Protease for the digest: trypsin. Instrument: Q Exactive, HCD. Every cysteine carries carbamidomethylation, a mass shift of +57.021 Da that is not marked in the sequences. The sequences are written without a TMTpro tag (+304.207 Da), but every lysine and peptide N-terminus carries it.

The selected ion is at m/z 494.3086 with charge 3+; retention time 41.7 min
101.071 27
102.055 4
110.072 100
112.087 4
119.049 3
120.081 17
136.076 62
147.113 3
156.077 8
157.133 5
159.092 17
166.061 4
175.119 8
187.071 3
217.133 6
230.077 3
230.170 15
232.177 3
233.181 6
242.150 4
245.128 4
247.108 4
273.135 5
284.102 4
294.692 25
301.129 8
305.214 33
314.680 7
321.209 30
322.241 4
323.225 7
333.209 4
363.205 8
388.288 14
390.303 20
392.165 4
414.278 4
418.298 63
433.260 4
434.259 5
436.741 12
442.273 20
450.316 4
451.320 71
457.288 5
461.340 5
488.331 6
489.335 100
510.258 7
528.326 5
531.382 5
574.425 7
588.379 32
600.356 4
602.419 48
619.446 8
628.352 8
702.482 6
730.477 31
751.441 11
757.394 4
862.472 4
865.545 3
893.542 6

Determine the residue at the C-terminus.
The residue is lysine (K).

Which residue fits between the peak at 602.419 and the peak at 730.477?
Difference 128.058, in line with glutamine (Q) (residue mass 128.059).

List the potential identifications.
1) IALQYHK (confident, 99%)

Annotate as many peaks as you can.
- immonium H, 110.07
- b2, 489.34
- y1, 451.32
- b1, 418.30
- immonium Y, 136.08
- b3, 602.42
- whole tag, 305.21
- y2, 588.38
- b4, 730.48
- immonium Q, 101.07
- y2++, 294.69
- a1, 390.30
- y3, 751.44
- internal-YH, 301.13
- a3, 574.43
- a4, 702.48
- b5, 893.54
- internal-YH-CO, 273.14
- a2, 461.34
- y4-NH3, 862.47
- internal-LQ, 242.15
- a5, 865.55

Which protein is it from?
Trans-3-hydroxy-L-proline dehydratase (L3HYPDH, Q96EM0), residues 281 to 287.

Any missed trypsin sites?
No missed cleavages.

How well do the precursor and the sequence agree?
Theory gives m/z 494.3092; the error is then -1.3 ppm.